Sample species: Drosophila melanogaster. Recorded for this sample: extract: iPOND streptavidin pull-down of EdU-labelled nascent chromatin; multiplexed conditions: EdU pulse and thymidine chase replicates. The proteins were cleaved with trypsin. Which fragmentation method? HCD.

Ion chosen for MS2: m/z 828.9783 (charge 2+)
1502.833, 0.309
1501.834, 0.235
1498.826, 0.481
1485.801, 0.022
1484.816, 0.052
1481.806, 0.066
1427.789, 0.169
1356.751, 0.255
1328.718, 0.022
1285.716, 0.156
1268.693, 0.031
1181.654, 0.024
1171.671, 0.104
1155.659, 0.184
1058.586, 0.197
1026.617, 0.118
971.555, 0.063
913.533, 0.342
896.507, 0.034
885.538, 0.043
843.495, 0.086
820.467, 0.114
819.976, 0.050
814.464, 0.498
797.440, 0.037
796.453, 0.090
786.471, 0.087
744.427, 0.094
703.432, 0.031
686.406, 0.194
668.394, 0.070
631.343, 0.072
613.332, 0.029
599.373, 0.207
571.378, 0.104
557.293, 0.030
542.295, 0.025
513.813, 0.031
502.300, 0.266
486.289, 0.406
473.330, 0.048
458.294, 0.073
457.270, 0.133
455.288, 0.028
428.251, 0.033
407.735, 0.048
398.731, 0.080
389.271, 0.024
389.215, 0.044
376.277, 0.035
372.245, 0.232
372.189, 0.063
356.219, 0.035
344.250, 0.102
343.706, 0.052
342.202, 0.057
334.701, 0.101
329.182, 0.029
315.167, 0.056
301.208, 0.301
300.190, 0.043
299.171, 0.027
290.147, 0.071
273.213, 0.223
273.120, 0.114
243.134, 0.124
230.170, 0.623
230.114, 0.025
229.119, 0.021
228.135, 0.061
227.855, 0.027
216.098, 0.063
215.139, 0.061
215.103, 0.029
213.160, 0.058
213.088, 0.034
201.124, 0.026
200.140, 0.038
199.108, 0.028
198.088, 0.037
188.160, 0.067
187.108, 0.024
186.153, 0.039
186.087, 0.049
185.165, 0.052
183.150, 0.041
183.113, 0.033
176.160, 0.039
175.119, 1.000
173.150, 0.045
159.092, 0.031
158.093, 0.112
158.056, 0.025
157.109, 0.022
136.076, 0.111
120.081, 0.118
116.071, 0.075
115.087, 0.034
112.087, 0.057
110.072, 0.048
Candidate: [+229.1629]-AANLSQVIELVDR
Conf.: 99%
Runners-up: none
Mass error: +0.7 ppm | Bonds covered: 12 of 12 | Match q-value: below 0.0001 | From protein: Nitrilase and fragile histidine triad fusion protein NitFhit (NitFhit, O76464) | Position in protein: 47-59 | Organism: Drosophila melanogaster
Fragment ions:
y(1): 175.119
cleaved tag: 230.170
b(6): 814.464
b(3): 486.289
b(7): 913.533
b(1): 301.208
y(4): 502.300
y(12): 1356.751
b(2): 372.245
a(1): 273.213
b(4): 599.373
y(9): 1058.586
b(5): 686.406
b(9): 1155.659
y(11): 1285.716
int(IE): 243.134
b(8): 1026.617
y(2)-NH3: 273.120
prec-NH3²⁺: 820.467
y(1)-NH3: 158.093
a(4): 571.378
y(10): 1171.671
a(2): 344.250
y(6): 744.427
b(6)-H2O: 796.453
a(6): 786.471
y(7): 843.495
a(3): 458.294
y(5): 631.343
y(2): 290.147
b(5)-H2O: 668.394
y(8): 971.555
int(SQ): 216.098
y(3)-NH3: 372.189
int(IE-CO): 215.139
int(NL): 228.135
int(VI): 213.160
Imm-R-NH3: 112.087
int(VIE): 342.202
int(NLS): 315.167
int(VI-CO): 185.165
prec-H2O²⁺: 819.976
int(AN): 186.087
y(3): 389.215
a(7): 885.538
int(NL-CO): 200.140
int(SQ-H2O): 198.088
b(6)-NH3: 797.440
int(IEL): 356.219
b(7)-NH3: 896.507
int(LSQV): 428.251
int(LS-H2O): 183.113
y(11)-NH3: 1268.693
int(VD): 215.103
y(5)-H2O: 613.332
int(LSQ): 329.182
int(VIEL): 455.288
int(ANL): 299.171
int(LS): 201.124
int(VD-CO): 187.108
y(1)-H2O: 157.109